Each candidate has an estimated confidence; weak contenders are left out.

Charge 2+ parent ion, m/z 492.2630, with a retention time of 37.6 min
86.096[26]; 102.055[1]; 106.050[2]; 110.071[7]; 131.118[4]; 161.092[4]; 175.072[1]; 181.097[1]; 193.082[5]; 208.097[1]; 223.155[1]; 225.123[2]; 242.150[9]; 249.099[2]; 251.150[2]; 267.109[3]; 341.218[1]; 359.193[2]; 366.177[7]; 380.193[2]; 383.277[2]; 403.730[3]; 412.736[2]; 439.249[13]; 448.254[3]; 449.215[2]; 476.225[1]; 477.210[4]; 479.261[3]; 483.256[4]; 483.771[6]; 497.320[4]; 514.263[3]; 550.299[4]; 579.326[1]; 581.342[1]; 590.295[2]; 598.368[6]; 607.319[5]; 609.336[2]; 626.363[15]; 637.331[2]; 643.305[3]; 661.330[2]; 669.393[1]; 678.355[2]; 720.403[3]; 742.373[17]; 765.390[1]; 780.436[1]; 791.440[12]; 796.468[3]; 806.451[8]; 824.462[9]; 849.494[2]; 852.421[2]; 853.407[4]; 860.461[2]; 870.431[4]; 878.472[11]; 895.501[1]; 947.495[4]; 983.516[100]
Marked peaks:
106.050,y1 +S
193.082,y2 +S
514.263,y5 +HLA
643.305,y6 +E
742.373,y7 +V
870.431,y8 +Q
242.150,b2 +IQ
341.218,b3 +V
607.319,b5 +EH
720.403,b6 +L
791.440,b7 +A
878.472,b8 +S
175.072,y2-H2O
359.193,y4-H2O
852.421,y8-H2O
853.407,y8-NH3
225.123,b2-NH3
590.295,b5-NH3
860.461,b8-H2O
579.326,a5
483.256,parent-H2O++
983.516,parent
366.177,int(VEH)
380.193,int(EHL)
479.261,int(VEHL)
86.096,imm. L/I
102.055,imm. E
110.071,imm. H
Candidate: IQVEHLASS (0.99)
Molecular formula: C42H70N12O15
Monoisotopic mass: 982.5084 Da
Precursor mass error: +3.1 ppm
Bonds covered: 8 of 8
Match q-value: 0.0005
Source protein: Zinc finger protein 384 (ZNF384, Q8TF68)
Observed mass: 982.511 Da
Order not fixed by the main ion series: none
Likely co-fragmented peptide: RIINEPTAA [z=2] - y2 161.092, b3 383.277, b4 497.320, b5 626.363, b7 824.462, b8 895.501

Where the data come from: Sample: Homo sapiens. Sample conditions: run type: fraction series; strain: SK-N-MC expressing HLA-A*02:01; material: cells; health: Ewing sarcoma; treatment: untreated; extract: HLA class I peptides (bb7.2 immunoprecipitation); fraction: 2. The peptides were analyzed without enzymatic digestion. For these measurements the instrument was Orbitrap Fusion.